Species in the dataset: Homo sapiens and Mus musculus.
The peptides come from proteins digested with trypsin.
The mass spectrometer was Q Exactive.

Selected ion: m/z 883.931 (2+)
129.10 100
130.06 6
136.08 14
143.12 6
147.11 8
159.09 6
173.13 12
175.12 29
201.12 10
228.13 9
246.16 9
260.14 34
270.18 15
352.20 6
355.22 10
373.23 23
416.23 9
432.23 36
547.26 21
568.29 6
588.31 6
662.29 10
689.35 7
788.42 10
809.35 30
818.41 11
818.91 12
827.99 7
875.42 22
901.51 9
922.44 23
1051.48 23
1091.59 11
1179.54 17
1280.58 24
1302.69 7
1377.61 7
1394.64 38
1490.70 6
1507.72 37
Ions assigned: 159.09 imm W; 175.12 y1; 228.13 int LN; 246.16 y2; 260.14 b2; 355.22 b3-H2O; 373.23 b3; 432.23 y3; 547.26 y4; 588.31 b5; 662.29 y5; 809.35 y6; 818.41 y13^2+; 818.91 y13^2+ isotope; 875.42 p-NH3^2+; 922.44 y7; 1051.48 y8; 1179.54 y9; 1280.58 y10; 1377.61 y11-NH3; 1394.64 y11; 1507.72 y12
Putative peptide: MKLNTQEIFDDWAR (very high, 99%)
Molecular formula: C78H119N21O24S; Matched intensity: 64%; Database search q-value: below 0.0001; Precursor neutral mass: 1765.847 Da; Order not shown by the fragments: none